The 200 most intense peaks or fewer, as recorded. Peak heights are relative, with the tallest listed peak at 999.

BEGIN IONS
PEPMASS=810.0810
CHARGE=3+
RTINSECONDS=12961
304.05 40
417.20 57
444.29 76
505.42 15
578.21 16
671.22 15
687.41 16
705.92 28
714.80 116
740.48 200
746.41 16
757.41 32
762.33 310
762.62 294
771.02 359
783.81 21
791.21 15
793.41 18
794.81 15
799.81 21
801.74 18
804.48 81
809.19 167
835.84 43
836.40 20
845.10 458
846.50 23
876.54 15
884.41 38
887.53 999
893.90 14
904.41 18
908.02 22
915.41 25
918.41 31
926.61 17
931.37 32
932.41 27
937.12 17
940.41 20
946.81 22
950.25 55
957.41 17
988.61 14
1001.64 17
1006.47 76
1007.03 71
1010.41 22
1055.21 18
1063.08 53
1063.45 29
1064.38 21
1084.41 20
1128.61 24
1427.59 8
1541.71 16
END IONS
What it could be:
* YGAVNVMSDFAGESIFPLLLER: 0.90
Mods: none | Theoretical neutral mass: 2427.2144 Da | Precursor mass error: +2.8 ppm | Explained intensity: 70% | Cleavages seen: 7 of 21 | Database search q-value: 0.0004 | Protein: CO dehydrogenase/acetyl-CoA synthase delta subunit, TIM barrel (dsmv_0561, S7TGG6) | Taxon: Desulfococcus multivorans | Measured neutral mass: 2427.221 Da | Residues the ladder does not order: Y1-F10, A11-S14, P17-L18, E21-R22
Labelled peaks: 304.05 (y2) | 417.20 (y3) | 740.48 (y6) | 887.53 (y7) | 444.29 (y7++) | 1084.41 (b10) | 714.80 (b14++) | 1541.71 (b15) | 771.02 (b15++) | 845.10 (b16++) | 950.25 (b18++) | 1006.47 (b19++) | 1063.08 (b20++) | 1010.41 (y18-H2O++) | 705.92 (b14-H2O++) | 762.33 (b15-H2O++) | 835.84 (b16-H2O++) | 884.41 (b17-H2O++)

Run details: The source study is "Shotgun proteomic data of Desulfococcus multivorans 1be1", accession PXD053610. Sample source (organism): Desulfococcus multivorans DSM 2059. Cell pellets lysed in urea/thiourea buffer, reduced (DTT), alkylated (iodoacetamide), trypsin in-solution digest; nanoLC trap-column with 25 cm C18, 240-min gradient; captive spray ESI, amaZon speed ETD ion trap, positive mode, top-20 MS/MS. Enzyme used for proteolysis: trypsin. Acquisition was done on Bruker Daltonics amaZon series. The fragment scans are low resolution (about ±0.5 m/z).